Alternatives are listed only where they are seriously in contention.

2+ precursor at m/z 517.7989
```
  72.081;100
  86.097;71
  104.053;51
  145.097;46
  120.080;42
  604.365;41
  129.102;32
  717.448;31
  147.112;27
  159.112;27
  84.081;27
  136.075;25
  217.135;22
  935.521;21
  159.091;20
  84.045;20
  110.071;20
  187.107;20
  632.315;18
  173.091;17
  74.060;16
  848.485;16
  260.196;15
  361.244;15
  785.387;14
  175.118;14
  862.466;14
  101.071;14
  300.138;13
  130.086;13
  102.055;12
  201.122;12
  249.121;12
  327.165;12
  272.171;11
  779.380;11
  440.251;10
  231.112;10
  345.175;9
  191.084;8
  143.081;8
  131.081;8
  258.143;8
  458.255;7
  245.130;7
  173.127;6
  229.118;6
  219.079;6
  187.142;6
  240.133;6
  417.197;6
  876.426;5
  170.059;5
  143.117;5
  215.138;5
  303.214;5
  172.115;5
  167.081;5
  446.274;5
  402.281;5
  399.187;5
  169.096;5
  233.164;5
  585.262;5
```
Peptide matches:
* VSMLSGVTIK (confidence 0.99)
Mass error: -0.9 ppm; Intensity explained: 60%; Bonds covered: 7 of 9; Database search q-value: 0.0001; From protein: Large ribosomal subunit protein uL6 (MEDL_39267, A0A8S3T6V3); Organism: Mytilus edulis; Order not fixed by the main ion series: S5-V7
Fragment annotation:
immonium V	72.081
immonium T	74.060
immonium K-NH3	84.081
immonium L/I	86.097
immonium M	104.053
y1-H2O+	129.102
y1-NH3+	130.086
y1+	147.112
a2+	159.112
b2-H2O+	169.096
int(LS-CO)	173.127
b2+	187.107
int(TI-CO)	187.142
int(SM-CO)	191.084
int(LS)	201.122
int(TI)	215.138
int(ML-CO)	217.135
int(SM)	219.079
int(LSG-H2O)	240.133
int(ML)	245.130
int(LSG)	258.143
y2+	260.196
b3-H2O+	300.138
int(SGVT)	345.175
y3+	361.244
y6+	604.365
y7+	717.448
y8+	848.485
y9+	935.521

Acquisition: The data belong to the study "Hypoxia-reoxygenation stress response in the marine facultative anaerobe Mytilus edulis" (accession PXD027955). Species: Mytilus edulis. Experimental condition: material: digestive gland mitochondria; extract: phosphoprotein enrichment; treatment: hypoxia-reoxygenation (10 min anoxia, 15 min reoxygenation). Proteins were digested with trypsin. Acquisition instrument: Q Exactive.